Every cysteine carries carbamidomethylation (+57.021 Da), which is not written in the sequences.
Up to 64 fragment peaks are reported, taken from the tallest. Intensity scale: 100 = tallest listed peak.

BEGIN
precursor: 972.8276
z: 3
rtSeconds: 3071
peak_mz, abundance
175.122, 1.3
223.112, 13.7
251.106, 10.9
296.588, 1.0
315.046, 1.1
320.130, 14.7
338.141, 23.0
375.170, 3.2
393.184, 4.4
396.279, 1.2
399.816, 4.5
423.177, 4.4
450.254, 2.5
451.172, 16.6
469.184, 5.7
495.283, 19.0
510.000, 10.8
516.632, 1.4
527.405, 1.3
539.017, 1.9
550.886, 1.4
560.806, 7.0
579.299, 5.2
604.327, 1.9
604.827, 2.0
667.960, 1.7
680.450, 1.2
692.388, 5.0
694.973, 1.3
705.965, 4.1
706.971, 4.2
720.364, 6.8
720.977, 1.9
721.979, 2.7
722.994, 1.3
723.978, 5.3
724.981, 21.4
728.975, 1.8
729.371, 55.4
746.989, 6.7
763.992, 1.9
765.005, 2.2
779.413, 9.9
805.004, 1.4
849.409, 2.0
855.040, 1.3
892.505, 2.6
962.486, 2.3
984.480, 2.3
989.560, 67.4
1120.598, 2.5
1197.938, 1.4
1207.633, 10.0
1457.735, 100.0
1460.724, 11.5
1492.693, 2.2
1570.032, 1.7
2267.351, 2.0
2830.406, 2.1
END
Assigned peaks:
175.12 → y1
223.11 → SY-CO internal
251.11 → SY internal
320.13 → SYS-H2O internal
338.14 → SYS internal
450.25 → y3
469.18 → SYSM internal
495.28 → y8^2
560.81 → y9^2
579.30 → y4
604.33 → y10^2
604.83 → y10^2 isotope
692.39 → y5
720.36 → y12-H2O^2
729.37 → y12^2
779.41 → y6
892.51 → y7
989.56 → y8
1120.60 → y9
1207.63 → y10
1457.74 → y12
Ranking:
  LREM[+15.9949]NTEAEKLKSYSMPISIEFQR | 90%
Modified residues: oxidation on M4; Calculated monoisotopic mass: 2915.4521 Da; Mass error: +3.0 ppm; From protein: Protein lin-9 homolog (LIN9, Q5TKA1); Measured neutral mass: 2915.461 Da

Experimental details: Organism: Homo sapiens. Protein cleavage by trypsin. Peptides were fragmented with HCD.